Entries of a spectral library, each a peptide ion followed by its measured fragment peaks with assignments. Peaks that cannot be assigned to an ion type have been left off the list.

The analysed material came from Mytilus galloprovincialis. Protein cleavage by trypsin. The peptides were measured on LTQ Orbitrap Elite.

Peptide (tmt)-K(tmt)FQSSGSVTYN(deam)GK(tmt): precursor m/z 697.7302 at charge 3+
230.170[100] [tag ion]
433.297[91] [y2]
548.324[71] [y3]
1180.675[70] [b7]
711.388[40] [y4]
812.436[39] [y5]
1093.631[37] [b6]
862.552[25] [b3]
136.076[21] [Imm-Y]
376.276[19] [y1]
1008.621[18] [a5]
587.427[16] [b1]
1279.738[16] [b8]
834.559[14] [a3]
949.589[12] [b4]
1162.657[9] [b7-H2O]
294.217[8] [b1^2+]
1380.799[8] [b9]
1036.624[7] [b5]
559.434[7] [a1]
Conf.: 99%

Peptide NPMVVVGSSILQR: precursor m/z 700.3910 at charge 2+
958.569[100] [y9]
859.500[94] [y8]
760.432[86] [y7]
343.144[83] [b3]
326.117[81] [b3-NH3]
212.103[73] [b2]
1057.639[72] [y10]
175.119[53] [y1]
229.100[47] [PM internal]
195.077[40] [b2-NH3]
201.106[35] [PM-CO internal]
104.053[27] [Imm-M]
1188.676[23] [y11]
399.237[20] [y3-NH3]
184.108[19] [a2]
286.152[19] [y2-NH3]
442.211[19] [b4]
703.408[17] [y6]
242.150[17] [LQ internal]
303.179[15] [y2]
Conf.: 99%